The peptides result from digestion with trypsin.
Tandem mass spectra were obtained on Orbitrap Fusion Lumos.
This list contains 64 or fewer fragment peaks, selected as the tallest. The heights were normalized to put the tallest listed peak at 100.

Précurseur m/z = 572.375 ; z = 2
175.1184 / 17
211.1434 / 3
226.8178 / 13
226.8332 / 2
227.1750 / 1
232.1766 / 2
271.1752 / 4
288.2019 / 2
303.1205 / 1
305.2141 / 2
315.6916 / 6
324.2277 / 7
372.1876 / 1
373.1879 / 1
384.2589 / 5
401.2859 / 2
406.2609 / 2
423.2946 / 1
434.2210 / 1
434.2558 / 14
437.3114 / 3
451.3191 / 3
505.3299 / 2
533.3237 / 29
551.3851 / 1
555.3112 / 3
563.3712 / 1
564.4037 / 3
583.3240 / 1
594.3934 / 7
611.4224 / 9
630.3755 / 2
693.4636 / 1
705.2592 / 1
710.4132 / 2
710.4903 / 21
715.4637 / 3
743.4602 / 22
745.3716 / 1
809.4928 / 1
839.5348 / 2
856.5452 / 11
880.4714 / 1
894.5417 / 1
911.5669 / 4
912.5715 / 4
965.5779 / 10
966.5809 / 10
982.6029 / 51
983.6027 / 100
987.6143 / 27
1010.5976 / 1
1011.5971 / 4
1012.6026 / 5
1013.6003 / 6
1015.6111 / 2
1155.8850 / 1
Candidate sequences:
1. (+304.21)-EVPILLR (confidence 0.75)
2. (+304.21)-EVPIILR (confidence 0.20)
Peak labels for the leading candidate: 175.1184 (y1) | 271.1752 (y2-NH3) | 288.2019 (y2) | 305.2141 (tag ion) | 324.2277 (int PIL) | 384.2589 (y3-NH3) | 401.2859 (y3) | 406.2609 (a1) | 423.2946 (int VPIL) | 434.2558 (b1) | 437.3114 (int PILL) | 505.3299 (a2) | 533.3237 (b2) | 563.3712 (parent-H2O²⁺) | 594.3934 (y5-NH3) | 611.4224 (y5) | 630.3755 (b3) | 693.4636 (y6-NH3) | 710.4903 (y6) | 715.4637 (a4) | 743.4602 (b4) | 856.5452 (b5)